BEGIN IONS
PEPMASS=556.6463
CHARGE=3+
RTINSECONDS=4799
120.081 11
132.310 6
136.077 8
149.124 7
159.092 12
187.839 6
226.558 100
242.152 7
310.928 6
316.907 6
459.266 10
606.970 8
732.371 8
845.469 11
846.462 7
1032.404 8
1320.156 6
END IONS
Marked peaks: 459.266: y4, 732.371: y6 +SW, 845.469: y7 +I, 242.152: b3 +LGA, 159.092: Imm-W
Best hit: LGASPAQVVISWGVQR (90%)
Error: +0.9 ppm
Share of listed intensity explained: 21%
Backbone bonds with an ion: 4 of 15
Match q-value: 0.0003

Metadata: Material from Fomitopsis pinicola was analysed. The digest was prepared with trypsin. Mass spectrometer used: Orbitrap Exploris 480.